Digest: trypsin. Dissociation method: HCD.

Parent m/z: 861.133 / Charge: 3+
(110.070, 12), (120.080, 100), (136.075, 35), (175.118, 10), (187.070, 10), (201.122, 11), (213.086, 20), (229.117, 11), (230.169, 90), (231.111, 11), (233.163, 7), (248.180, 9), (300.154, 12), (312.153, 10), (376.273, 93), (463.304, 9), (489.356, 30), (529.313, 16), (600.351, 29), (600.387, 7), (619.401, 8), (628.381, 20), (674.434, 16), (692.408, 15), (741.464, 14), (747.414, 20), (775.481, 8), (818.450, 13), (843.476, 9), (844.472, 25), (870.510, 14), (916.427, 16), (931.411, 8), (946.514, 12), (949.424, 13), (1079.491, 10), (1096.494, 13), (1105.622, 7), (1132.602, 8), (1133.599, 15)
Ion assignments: 120.08 = imm(F), 230.17 = tag ion, 312.15 = internal-PDV, 376.27 = y(1)+, 463.30 = y(2)+, 600.39 = a(4)+, 628.38 = b(4)+, 692.41 = y(5)+, 741.46 = b(5)+, 870.51 = b(6)+, 1132.60 = b(8)+
Potential peptides:
1. [TMT6plex]-GDLLIEFDVSFPDVISAASK[TMT6plex], probable
Modifications: a TMT 6/10/11-plex tag on the N-terminus and a TMT 6/10/11-plex tag on K20 | Explained intensity: 48% | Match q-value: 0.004 | Precursor neutral mass: 2580.377 Da | Stretches of unproven order: G1-L4, F7-D8, V9-I15, S16-A18